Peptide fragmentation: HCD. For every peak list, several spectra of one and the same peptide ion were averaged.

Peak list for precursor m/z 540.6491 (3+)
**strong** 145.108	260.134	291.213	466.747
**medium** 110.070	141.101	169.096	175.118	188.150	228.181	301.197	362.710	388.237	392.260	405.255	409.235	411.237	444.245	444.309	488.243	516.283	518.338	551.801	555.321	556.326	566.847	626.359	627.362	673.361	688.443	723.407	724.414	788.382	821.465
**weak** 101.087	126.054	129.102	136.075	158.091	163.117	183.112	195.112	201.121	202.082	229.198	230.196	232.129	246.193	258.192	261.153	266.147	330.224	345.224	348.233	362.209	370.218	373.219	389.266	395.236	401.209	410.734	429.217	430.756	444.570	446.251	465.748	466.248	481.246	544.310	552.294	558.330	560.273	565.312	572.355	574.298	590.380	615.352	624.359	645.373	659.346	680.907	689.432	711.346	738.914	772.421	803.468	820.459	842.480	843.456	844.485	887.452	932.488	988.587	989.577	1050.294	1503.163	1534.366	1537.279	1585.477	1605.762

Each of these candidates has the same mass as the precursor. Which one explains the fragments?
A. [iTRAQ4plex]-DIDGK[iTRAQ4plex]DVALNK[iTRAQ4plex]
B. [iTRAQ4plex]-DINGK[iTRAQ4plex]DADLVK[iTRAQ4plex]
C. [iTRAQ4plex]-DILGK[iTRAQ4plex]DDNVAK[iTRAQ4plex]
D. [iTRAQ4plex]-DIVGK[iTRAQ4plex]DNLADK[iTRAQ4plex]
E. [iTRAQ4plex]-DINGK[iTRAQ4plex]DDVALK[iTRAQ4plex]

Answer: A

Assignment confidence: 99%
Fragment matches: b6(2+) = 466.747, intact tag = 145.108, y1 = 291.213, b1 = 260.134, y2 = 405.255, b3 = 488.243, y8(2+) = 566.847, y3 = 518.338, y5 = 688.443, b7(2+) = 516.283, b8(2+) = 551.801, b5(2+) = 409.235, y6 = 803.468, int. DGK[iTRAQ4plex]D = 560.273, b2 = 373.219, y9-H2O(2+) = 615.352, y8-NH3(2+) = 558.330, a2 = 345.224, b6 = 932.488, y9(2+) = 624.359, int. GK[iTRAQ4plex]DV = 544.310, y10(2+) = 680.907, b8(2+) isotope = 552.294